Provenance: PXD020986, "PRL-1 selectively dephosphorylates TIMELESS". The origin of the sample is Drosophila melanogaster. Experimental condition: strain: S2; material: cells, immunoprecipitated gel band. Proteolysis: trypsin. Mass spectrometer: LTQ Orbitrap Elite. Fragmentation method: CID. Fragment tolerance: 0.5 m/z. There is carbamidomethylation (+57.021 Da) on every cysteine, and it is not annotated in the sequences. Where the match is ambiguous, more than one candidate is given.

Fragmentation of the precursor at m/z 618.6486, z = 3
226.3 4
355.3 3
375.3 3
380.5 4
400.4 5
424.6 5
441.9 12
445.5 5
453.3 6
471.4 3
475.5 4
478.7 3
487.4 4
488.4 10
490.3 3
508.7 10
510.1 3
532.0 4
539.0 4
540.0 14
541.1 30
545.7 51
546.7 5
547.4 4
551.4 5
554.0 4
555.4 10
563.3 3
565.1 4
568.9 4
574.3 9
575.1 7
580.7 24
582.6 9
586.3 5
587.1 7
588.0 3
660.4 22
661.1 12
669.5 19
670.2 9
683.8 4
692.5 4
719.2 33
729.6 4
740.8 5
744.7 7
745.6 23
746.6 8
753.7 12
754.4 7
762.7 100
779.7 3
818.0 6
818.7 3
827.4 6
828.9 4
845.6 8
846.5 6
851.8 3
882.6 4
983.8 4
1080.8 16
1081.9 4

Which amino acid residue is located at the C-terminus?
Arginine (R)

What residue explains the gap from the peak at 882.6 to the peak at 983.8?
With a residue mass of 101.0, threonine (T) matches the gap of 101.2.

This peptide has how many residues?
16 residues in total.

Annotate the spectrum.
[(375.3, "y3 +SLR"), (488.4, "y4 +L"), (745.6, "y6 +QE"), (882.6, "y7 +H"), (441.9, "y7++"), (983.8, "y8 +T"), (1080.8, "y9 +P"), (541.1, "y9++"), (669.5, "y11++ +EK"), (719.2, "y12++ +V"), (762.7, "y13++ +S"), (508.7, "y13+++"), (580.7, "y15+++ +SQ"), (555.4, "b10++"), (660.4, "y11-H2O++"), (753.7, "y13-H2O++"), (545.7, "y14-H2O+++"), (400.4, "b4-H2O"), (746.6, "y6 isotope"), (1081.9, "y9 isotope")]

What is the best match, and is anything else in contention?
DSQSVEKPTHQELSLR (near certain)

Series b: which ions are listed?
b10.